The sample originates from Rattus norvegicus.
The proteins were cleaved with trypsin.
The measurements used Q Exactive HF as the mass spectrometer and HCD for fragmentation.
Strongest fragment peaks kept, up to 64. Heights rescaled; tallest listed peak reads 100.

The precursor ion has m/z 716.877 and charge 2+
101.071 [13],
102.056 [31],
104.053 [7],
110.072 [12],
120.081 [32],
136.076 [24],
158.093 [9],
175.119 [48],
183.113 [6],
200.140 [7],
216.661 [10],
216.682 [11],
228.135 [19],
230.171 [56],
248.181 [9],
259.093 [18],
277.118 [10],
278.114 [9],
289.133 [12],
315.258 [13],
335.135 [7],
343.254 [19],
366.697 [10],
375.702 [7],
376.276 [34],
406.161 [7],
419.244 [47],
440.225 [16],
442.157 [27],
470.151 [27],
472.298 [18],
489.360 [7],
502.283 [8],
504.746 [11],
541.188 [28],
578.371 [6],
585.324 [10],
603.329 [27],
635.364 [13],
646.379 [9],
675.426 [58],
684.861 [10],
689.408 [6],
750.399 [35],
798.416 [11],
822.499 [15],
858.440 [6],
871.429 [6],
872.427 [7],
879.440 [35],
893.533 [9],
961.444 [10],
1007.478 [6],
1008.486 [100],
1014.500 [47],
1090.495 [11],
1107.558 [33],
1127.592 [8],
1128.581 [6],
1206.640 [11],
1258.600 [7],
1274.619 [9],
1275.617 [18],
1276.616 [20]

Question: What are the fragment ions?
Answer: 175.119 [y1]; 419.244 [y3]; 961.444 [y7]; 1090.495 [y8]; 343.254 [b1]; 472.298 [b2]; 635.364 [b3]; 798.416 [b4]; 1014.500 [b6]; 1127.592 [b7]; 1258.600 [b8]; 158.093 [y1-NH3]; 289.133 [y2-NH3]; 315.258 [a1]; 102.056 [imm. E]; 104.053 [imm. M]; 136.076 [imm. Y]; 230.171 [intact tag]

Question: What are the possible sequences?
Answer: [TMT6plex]-LEYYTDIMR
Estimated probability: 90%

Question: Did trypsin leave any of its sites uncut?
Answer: None present.

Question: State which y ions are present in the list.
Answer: y1, y3, y7 and y8.